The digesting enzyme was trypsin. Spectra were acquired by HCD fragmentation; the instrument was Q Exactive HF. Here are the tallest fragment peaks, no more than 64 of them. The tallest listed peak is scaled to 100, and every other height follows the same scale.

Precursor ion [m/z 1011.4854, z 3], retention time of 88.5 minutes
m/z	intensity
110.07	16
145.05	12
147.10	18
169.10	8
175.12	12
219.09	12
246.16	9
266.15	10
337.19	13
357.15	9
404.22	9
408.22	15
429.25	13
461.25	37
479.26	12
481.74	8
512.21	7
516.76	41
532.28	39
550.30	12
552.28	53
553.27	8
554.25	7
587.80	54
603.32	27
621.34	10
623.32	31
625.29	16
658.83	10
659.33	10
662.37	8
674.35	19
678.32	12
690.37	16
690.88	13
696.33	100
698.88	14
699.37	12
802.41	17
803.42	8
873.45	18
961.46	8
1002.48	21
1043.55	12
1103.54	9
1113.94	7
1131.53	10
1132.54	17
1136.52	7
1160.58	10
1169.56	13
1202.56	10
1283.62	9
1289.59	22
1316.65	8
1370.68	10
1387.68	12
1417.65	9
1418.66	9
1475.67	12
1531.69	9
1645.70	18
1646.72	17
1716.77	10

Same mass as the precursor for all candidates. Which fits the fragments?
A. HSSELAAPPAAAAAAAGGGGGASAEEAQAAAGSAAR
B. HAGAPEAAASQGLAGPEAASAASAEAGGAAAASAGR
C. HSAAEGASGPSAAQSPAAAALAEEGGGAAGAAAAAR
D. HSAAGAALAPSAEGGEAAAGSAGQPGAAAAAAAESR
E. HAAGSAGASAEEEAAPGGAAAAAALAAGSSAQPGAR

A
b and y ions matched: 28 for A, 5 for B, 3 for C, 1 for D and 2 for E.

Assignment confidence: confident, 99%
Peaks accounted for: 175.12 is y1, 246.16 is y2, 404.22 is y4, 461.25 is y5, 532.28 is y6, 603.32 is y7, 674.35 is y8, 802.41 is y9, 873.45 is y10, 1002.48 is y11, 1131.53 is y12, 1202.56 is y13, 1289.59 is y14, 1417.65 is y16, 1531.69 is y18, 1716.77 is y21, 554.25 is b5, 625.29 is b6, 696.33 is b7, 961.46 is b10, 516.76 is b11++, 1103.54 is b12, 552.28 is b12++, 587.80 is b13++, 623.32 is b14++, 1316.65 is b15, 658.83 is b15++, 1387.68 is b16, 678.32 is b7-H2O, 169.10 is int(AP), 266.15 is int(APP), 337.19 is int(AAPP), 408.22 is int(PPAAA), 479.26 is int(PPAAAA), 110.07 is H immonium, 659.33 is b15++ M+1, 1418.66 is y16 M+1